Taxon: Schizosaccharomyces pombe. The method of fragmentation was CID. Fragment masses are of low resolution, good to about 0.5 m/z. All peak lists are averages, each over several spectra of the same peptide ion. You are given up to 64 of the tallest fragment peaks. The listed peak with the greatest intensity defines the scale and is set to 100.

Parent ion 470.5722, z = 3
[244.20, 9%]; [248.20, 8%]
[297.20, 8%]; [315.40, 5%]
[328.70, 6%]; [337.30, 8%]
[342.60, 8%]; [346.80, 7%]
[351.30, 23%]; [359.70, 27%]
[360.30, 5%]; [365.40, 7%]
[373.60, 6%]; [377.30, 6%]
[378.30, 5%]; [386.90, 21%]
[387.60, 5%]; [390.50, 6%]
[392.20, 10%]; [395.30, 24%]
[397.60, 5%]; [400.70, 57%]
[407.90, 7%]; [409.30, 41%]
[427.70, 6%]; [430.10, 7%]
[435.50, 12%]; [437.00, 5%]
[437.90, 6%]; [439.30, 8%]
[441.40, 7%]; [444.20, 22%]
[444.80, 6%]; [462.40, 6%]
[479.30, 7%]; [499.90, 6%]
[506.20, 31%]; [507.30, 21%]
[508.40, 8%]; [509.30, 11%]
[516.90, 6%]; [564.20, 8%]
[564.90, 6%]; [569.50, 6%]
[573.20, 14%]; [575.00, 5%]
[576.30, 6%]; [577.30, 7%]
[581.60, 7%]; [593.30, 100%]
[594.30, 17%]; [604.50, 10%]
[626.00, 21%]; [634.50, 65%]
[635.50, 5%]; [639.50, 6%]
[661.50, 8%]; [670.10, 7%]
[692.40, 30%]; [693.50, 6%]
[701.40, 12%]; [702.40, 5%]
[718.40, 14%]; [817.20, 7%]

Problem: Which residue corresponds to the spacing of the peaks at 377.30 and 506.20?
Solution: The match is glutamate (E): gap 128.90, residue mass 129.04.

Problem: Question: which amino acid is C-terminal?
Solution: K, lysine.

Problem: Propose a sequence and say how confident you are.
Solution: AALHNPNVSEETK 99%

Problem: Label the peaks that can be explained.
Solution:
ion	m/z
y_5	593.30
y_11²⁺	634.50
b_8-H2O²⁺ or b_8-NH3²⁺	400.70
b_8²⁺	409.30
y_4	506.20
y_6	692.40
b_7²⁺	359.70
y_5 M+1	594.30
b_7	718.40
b_7-NH3	701.40
y_9²⁺	509.30
y_2	248.20
y_6²⁺	346.80
y_6 M+1	693.50
y_3	377.30
b_7-NH3 M+1	702.40

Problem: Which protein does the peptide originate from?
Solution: UPF0654 protein C11D3.01c (SPAC11D3.01c, Q10080), residues 13 to 25.

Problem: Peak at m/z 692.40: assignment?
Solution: The peak at m/z 692.40 is y_6: the last 6 residues (VSEETK), charge 1+.